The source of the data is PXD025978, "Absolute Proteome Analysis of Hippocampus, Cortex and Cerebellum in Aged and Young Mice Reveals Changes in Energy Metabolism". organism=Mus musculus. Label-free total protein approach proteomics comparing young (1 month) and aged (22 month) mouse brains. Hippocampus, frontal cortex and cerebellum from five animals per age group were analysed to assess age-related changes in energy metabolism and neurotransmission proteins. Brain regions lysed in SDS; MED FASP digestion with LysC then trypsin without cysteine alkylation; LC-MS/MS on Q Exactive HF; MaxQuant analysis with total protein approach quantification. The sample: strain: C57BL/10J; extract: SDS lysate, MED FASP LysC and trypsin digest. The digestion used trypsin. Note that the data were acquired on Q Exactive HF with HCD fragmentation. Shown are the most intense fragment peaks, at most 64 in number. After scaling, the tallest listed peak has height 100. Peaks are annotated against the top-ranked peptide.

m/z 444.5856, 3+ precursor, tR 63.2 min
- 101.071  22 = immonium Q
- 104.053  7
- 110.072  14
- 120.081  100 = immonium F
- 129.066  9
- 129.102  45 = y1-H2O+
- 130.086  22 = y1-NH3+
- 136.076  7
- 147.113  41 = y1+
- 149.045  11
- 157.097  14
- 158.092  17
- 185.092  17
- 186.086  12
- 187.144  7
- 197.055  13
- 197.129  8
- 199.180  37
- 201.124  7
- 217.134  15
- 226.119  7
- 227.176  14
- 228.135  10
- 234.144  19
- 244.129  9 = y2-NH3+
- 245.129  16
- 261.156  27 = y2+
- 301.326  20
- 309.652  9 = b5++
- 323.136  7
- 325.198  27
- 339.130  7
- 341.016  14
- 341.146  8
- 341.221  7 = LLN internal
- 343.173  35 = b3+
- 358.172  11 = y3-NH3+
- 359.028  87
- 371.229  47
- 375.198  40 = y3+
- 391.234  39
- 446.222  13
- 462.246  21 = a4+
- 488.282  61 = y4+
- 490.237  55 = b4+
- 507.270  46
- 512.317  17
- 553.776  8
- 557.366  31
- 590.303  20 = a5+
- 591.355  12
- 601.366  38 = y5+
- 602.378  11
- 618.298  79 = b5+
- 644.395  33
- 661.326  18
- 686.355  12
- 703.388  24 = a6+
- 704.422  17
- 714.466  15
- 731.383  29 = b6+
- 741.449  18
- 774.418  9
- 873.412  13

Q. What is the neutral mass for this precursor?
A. With 1.00728 as the proton mass, (m/z − 1.00728) × 3 = 1330.735 Da.

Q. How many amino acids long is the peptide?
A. Residue count: 11.

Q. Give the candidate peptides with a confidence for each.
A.
1. REGFQLLLNNK, 99%

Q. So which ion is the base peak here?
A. m/z: 120.081 | Ion: immonium F | Description: the immonium ion of phenylalanine

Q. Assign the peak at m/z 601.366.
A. The peak at m/z 601.366 comes from y5+, that is, the last 5 residues (LLNNK), charge 1+.

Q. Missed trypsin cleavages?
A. 1 altogether: after R1.